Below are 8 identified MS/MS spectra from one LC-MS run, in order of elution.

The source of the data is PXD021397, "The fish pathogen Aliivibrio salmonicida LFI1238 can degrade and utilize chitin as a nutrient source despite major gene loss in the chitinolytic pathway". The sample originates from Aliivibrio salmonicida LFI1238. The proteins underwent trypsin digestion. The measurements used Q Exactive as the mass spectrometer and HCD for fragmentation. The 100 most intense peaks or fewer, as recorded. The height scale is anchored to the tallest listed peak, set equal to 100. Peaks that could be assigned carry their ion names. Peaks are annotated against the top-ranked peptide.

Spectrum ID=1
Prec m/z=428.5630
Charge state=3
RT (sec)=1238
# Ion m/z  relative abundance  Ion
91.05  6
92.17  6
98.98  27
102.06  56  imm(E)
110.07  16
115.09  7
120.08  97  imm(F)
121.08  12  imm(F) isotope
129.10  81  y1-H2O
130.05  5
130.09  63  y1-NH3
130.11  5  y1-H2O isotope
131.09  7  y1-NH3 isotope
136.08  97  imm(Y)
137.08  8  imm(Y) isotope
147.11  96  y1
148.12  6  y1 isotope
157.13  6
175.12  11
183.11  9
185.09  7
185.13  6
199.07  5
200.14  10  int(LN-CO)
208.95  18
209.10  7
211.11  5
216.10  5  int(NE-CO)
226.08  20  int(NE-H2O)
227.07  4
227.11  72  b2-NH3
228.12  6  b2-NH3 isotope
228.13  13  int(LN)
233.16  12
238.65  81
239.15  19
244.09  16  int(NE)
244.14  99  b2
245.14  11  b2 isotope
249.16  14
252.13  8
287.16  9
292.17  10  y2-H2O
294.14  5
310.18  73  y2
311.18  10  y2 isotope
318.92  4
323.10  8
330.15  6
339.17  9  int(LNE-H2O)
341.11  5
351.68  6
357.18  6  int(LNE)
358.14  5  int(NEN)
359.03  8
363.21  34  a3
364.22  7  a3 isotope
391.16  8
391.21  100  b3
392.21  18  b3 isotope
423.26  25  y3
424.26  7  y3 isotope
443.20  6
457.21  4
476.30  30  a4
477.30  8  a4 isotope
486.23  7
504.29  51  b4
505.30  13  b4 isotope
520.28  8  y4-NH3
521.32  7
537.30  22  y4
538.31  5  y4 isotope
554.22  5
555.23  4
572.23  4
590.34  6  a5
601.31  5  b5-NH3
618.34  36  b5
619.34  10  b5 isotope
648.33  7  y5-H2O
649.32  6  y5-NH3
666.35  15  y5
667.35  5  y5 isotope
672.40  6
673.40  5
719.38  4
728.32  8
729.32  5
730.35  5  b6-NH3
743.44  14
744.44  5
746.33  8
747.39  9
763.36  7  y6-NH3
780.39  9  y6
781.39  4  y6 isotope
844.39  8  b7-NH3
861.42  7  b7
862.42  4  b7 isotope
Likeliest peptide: SRFLNENLYK (confident, 99%)
Monoisotopic mass: 1282.6670 Da
Organism: Aliivibrio salmonicida
Stretches of unproven order: S1-R2

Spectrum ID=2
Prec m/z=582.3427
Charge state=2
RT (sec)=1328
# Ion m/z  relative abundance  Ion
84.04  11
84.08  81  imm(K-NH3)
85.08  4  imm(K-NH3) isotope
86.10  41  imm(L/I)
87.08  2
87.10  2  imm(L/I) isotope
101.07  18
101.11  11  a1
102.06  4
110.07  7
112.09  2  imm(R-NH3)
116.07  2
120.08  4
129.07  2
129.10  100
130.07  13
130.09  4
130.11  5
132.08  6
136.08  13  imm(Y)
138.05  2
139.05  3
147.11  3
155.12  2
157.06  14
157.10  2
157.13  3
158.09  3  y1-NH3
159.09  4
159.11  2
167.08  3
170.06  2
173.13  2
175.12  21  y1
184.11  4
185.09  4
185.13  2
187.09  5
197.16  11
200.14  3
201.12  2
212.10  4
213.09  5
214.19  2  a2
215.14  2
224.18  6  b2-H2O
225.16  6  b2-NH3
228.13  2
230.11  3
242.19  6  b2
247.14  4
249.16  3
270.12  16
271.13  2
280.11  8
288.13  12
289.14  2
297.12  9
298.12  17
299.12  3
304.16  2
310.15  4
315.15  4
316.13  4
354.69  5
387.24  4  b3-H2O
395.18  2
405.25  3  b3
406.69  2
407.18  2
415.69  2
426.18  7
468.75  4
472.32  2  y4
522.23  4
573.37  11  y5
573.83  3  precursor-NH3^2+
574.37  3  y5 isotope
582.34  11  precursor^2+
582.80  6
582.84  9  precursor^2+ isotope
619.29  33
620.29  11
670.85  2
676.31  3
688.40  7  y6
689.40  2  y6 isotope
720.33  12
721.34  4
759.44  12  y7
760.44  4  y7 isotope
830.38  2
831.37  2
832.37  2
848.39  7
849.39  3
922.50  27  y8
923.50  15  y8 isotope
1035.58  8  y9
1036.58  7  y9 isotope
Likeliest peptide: KLYADTLIAR (confident, 99%)
Monoisotopic mass: 1162.6710 Da
Organism: Aliivibrio salmonicida
Stretches of unproven order: L7-A9
Apparently also in the isolation window: EWQTPSMER, 2+, precursor 582.26. Ions: y2 304.16, b2 316.13, y4 522.23, y5 619.29, y6 720.33, y7 848.39

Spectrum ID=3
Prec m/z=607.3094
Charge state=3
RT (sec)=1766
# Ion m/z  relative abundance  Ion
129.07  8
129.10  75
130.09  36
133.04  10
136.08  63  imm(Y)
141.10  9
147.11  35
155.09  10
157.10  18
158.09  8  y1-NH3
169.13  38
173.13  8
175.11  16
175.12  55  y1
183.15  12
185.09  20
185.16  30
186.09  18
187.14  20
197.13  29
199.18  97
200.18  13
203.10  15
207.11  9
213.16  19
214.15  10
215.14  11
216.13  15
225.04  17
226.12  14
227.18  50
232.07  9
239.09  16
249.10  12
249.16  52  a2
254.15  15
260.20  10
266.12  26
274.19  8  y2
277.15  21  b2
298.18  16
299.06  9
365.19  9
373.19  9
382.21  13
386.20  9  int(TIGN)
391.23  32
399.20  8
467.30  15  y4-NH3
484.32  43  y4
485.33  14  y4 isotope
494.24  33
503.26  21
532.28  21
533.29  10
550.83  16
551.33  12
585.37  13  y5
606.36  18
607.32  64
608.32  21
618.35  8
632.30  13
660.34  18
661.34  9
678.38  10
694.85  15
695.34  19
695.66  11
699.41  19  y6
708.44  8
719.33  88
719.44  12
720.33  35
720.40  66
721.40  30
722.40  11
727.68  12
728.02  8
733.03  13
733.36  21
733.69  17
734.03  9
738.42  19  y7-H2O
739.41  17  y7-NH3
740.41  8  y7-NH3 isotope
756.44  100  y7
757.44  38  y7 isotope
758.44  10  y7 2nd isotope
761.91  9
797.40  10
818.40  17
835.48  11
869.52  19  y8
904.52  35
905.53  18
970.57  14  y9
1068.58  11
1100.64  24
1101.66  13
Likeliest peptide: IYEDNSQTIGNTPLVR (confident, 99%)
Monoisotopic mass: 1818.9112 Da
Organism: Aliivibrio salmonicida
Stretches of unproven order: I1-Y2, E3-Q7, P13-L14
Apparently also in the isolation window: HQVEILPVGQISKPFK, 3+, precursor 607.35. Ions: y1 147.11, b2 266.12, b3 365.19, y3 391.23, b4 494.24, y5 606.36, b5 607.32, b6 720.40, y8 904.52, y10 1100.64

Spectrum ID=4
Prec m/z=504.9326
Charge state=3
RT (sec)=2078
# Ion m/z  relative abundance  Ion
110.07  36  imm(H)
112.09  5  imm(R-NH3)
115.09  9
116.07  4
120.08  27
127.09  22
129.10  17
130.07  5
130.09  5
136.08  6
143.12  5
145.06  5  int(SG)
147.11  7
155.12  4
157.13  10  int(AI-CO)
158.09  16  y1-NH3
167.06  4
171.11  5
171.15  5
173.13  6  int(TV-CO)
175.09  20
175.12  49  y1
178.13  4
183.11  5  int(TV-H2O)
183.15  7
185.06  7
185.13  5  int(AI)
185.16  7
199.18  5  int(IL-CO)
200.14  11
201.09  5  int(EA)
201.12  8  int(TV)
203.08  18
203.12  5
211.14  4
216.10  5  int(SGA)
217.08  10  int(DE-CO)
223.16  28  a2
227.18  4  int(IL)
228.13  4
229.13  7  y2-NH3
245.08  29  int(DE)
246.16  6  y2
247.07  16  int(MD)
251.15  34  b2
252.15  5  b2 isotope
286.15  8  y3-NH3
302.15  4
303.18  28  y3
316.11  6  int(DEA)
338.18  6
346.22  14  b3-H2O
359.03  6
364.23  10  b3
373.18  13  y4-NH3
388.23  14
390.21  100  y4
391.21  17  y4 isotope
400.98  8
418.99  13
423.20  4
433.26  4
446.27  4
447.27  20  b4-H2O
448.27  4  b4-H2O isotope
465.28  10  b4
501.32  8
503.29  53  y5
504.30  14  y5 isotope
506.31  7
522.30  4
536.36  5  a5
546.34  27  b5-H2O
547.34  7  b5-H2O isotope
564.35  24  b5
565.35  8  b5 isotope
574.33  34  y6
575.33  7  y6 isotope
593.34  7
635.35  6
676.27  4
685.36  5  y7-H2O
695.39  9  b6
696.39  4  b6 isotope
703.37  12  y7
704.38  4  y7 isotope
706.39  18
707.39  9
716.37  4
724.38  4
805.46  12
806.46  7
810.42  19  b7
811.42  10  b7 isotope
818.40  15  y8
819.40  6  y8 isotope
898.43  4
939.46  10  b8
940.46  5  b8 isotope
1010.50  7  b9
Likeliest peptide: HILTVMDEAISGAR (confident, 99%)
Monoisotopic mass: 1511.7766 Da
Organism: Aliivibrio salmonicida
Stretches of unproven order: H1-I2

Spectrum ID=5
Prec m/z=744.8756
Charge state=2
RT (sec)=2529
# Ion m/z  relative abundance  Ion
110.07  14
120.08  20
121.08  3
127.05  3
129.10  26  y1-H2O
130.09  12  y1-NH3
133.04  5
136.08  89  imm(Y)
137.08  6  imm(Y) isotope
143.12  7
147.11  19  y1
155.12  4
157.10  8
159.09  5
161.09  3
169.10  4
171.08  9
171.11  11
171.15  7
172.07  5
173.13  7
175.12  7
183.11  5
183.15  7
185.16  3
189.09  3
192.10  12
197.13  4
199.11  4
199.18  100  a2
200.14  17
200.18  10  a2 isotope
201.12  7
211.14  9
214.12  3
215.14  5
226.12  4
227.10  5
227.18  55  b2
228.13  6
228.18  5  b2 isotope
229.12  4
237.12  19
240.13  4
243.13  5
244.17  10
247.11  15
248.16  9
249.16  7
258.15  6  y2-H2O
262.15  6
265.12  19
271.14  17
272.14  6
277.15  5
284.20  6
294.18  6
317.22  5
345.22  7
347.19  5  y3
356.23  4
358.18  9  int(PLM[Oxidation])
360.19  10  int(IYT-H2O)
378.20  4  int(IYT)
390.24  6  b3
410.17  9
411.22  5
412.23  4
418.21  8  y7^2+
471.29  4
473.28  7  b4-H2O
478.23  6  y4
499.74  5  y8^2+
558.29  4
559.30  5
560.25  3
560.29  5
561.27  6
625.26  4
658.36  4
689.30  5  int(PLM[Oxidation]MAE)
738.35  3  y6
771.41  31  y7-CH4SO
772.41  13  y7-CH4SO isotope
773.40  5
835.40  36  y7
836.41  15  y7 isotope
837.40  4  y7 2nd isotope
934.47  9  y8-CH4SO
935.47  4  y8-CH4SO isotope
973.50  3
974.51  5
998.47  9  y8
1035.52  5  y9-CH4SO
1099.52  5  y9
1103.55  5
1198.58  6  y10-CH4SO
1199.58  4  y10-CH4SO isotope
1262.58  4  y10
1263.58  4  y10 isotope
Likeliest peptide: LIYTYPLM[Oxidation]MAEK (probable, 95%)
Monoisotopic mass: 1487.7404 Da
Organism: Aliivibrio salmonicida
Stretches of unproven order: L7-M8, A10-E11

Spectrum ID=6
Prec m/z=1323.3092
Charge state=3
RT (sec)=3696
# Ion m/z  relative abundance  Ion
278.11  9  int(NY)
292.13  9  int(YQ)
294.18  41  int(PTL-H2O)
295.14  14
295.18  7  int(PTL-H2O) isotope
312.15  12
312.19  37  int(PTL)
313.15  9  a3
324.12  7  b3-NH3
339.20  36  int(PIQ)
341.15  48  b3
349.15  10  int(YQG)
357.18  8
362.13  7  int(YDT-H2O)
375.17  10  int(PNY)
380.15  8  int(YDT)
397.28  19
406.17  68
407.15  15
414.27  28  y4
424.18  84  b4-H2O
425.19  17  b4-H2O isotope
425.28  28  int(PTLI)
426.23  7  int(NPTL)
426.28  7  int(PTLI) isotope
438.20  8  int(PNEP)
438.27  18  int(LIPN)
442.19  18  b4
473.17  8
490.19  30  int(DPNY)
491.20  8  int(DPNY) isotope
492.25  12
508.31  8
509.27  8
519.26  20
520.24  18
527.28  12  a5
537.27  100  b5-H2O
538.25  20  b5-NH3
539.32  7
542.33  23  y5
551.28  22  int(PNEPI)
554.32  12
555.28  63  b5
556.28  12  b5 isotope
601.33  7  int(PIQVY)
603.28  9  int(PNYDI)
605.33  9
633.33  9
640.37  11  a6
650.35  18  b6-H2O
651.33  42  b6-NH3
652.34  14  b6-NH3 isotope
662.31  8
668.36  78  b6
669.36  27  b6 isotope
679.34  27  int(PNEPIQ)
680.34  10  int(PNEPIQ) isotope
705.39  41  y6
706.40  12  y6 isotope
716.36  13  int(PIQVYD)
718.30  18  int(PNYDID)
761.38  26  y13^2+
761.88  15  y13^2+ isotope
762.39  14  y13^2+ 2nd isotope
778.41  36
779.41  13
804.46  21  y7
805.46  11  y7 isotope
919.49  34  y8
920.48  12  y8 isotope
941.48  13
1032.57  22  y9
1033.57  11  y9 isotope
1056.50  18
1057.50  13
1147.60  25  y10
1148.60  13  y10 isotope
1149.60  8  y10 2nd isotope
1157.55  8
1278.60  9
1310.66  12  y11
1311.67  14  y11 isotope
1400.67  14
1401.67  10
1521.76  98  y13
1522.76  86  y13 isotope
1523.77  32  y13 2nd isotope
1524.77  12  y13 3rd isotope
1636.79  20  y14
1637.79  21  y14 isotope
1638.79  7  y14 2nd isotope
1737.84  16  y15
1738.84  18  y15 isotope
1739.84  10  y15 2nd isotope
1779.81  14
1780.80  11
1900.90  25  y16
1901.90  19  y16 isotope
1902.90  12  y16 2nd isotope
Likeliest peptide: ENPTLIPNEPIQVYDTSGVYTDPNYDIDVYQGLPK (confident, 98%)
Monoisotopic mass: 3966.9051 Da
Organism: Aliivibrio salmonicida
Stretches of unproven order: E1-P3, P7-V19, P23-N24, G32-K35

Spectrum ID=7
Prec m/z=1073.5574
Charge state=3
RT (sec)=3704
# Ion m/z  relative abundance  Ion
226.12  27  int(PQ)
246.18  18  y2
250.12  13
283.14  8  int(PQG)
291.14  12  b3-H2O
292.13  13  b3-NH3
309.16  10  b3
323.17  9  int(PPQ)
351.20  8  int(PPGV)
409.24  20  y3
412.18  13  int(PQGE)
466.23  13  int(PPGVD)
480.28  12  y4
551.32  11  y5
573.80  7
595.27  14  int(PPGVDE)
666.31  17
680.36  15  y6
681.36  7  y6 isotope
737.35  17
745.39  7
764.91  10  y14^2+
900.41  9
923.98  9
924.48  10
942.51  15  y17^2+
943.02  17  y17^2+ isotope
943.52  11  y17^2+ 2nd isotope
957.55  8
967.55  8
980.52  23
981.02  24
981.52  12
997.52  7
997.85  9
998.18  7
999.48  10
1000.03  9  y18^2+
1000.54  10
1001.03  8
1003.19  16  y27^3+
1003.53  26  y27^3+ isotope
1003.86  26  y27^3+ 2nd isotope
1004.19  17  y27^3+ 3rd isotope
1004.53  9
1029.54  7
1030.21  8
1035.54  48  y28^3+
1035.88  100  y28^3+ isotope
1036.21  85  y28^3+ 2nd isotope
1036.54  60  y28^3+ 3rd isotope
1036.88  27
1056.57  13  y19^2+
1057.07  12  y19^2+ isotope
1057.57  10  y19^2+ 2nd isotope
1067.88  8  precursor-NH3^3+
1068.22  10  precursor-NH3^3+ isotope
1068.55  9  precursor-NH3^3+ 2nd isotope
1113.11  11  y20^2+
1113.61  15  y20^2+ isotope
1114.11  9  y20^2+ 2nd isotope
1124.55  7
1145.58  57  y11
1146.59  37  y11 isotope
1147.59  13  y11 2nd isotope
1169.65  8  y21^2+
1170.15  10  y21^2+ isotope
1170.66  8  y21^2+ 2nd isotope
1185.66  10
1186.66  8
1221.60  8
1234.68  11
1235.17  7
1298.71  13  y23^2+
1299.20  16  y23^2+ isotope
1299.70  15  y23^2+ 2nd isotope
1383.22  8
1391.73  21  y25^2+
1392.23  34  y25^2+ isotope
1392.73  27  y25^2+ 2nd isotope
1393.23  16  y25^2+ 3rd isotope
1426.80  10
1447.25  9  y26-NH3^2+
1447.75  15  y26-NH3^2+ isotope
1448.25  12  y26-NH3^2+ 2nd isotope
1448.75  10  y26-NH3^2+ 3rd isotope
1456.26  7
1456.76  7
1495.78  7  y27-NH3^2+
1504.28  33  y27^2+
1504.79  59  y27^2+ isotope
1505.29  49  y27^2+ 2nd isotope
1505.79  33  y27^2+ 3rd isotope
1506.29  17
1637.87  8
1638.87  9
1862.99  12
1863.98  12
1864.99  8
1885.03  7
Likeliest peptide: NPPQGEEELLLDLLENRIPPGVDEAAYVK (confident, 99%)
Monoisotopic mass: 3217.6507 Da
Organism: Aliivibrio salmonicida
Stretches of unproven order: G5-E6, L13-E15, N16-I18, P19-D23, V28-K29

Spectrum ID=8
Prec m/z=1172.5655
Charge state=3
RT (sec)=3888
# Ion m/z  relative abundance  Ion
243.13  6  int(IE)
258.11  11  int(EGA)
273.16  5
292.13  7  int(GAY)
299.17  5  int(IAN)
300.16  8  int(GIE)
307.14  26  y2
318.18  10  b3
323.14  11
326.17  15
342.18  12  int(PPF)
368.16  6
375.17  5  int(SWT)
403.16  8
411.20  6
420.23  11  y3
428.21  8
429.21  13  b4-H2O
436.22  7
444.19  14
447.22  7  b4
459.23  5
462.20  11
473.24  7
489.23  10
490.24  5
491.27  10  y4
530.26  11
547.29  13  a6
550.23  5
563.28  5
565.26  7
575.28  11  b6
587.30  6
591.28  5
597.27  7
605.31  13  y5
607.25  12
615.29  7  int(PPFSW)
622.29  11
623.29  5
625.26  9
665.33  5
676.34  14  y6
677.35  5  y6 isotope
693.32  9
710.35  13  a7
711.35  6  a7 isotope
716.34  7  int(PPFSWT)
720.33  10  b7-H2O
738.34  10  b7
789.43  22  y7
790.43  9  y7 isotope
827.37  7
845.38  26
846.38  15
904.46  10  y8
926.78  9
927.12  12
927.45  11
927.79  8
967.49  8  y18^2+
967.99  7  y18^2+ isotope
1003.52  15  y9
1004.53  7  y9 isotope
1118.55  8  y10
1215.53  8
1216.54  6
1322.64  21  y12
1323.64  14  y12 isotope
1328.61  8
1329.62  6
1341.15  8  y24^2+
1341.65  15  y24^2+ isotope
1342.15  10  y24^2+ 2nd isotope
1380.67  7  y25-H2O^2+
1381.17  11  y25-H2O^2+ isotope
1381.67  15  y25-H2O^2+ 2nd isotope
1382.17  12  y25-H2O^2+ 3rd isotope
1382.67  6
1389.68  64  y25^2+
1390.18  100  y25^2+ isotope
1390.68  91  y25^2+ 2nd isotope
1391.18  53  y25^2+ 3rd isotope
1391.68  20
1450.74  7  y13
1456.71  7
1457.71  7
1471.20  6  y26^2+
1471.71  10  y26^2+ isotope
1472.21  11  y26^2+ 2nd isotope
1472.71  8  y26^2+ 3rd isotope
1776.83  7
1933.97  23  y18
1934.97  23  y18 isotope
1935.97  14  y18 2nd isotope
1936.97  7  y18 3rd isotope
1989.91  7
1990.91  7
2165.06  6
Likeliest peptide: FGIEGAYPPFSWTEPSGELKGFDVDIANALC[Carbamidomethyl]K (confident, 99%)
Monoisotopic mass: 3514.6755 Da
Organism: Aliivibrio salmonicida
Stretches of unproven order: F1-I3, G5-A6, P9-E14, P15-L19, G21-F22, C31-K32